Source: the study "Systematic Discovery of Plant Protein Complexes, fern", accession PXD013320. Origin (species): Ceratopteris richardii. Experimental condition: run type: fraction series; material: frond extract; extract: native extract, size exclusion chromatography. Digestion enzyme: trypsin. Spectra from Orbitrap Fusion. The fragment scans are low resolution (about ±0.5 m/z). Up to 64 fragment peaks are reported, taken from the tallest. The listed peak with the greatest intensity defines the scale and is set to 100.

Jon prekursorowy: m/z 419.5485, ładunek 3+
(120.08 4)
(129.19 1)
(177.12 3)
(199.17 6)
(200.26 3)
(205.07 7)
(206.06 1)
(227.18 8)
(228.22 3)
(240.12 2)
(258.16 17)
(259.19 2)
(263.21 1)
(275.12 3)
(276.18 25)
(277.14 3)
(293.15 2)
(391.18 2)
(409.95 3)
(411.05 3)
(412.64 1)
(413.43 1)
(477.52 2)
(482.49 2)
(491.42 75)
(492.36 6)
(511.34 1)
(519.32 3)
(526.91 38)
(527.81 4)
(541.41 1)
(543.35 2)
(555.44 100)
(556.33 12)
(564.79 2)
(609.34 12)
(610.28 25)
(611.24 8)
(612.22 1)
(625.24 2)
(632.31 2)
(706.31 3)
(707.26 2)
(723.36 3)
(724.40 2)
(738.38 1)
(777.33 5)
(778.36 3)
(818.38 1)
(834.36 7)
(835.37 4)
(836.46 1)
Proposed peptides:
1. FGAYWIKDEK (confident)
Molecular formula: C61H85N13O16 | Theoretical neutral mass: 1255.6237 Da | Cleavages seen: 4 of 9 | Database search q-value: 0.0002 | Measured neutral mass: 1255.624 Da | Order taken from the database: A3-Y4, W5-I6, K7-K10
Assigned peaks: 177.12 a2 | 205.07 b2 | 258.16 b3-18 or y2-18 | 276.18 y2 or b3 | 409.95 y6^2 | 491.42 y7^2 or b8^2 | 519.32 y4 | 526.91 y8^2 | 555.44 y9^2